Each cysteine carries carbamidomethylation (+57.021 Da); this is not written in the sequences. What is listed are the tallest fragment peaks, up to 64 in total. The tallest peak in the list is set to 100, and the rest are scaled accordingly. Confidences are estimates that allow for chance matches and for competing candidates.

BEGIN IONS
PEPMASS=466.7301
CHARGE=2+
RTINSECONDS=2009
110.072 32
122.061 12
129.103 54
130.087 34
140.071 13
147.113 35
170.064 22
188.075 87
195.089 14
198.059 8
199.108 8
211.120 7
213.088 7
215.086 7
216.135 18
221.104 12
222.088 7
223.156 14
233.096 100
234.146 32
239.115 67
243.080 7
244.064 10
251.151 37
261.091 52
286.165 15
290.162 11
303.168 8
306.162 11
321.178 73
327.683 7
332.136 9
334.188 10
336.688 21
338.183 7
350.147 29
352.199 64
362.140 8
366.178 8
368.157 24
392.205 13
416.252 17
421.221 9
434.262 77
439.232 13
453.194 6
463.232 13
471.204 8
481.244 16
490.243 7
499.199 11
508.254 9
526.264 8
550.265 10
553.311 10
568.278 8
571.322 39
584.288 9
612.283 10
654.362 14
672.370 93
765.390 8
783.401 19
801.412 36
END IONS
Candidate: METHLSSK (99%)
Modifications: none
Elemental formula: C38H65N11O14S
Calculated monoisotopic mass: 931.4433 Da
Error: +2.5 ppm
Backbone bonds with an ion: 7 of 7
Protein match: L-dopachrome tautomerase (DCT, P40126)
Protein positions: 506-513
Neutral mass: 931.446 Da
Fragment assignments: 110.072 is imm. H; 129.103 is y1-H2O; 130.087 is y1-NH3; 147.113 is y1; 211.120 is int TH-CO; 216.135 is y2-H2O; 221.104 is int TH-H2O; 223.156 is int HL-CO; 233.096 is a2; 234.146 is y2; 239.115 is int TH; 243.080 is b2-H2O; 251.151 is int HL; 261.091 is b2; 286.165 is y5^2+; 303.168 is y3-H2O; 321.178 is y3; 327.683 is y6-H2O^2+; 334.188 is int THL-H2O; 336.688 is y6^2+; 338.183 is int HLS; 350.147 is int ETH-H2O; 352.199 is int THL; 362.140 is b3; 368.157 is int ETH; 392.205 is y7-H2O^2+; 416.252 is y4-H2O; 434.262 is y4; 439.232 is int THLS; 471.204 is a4; 481.244 is int ETHL; 499.199 is b4; 553.311 is y5-H2O; 571.322 is y5; 584.288 is a5; 612.283 is b5; 654.362 is y6-H2O; 672.370 is y6; 783.401 is y7-H2O; 801.412 is y7

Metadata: This sample is of Homo sapiens origin. Fragmentation was carried out by HCD.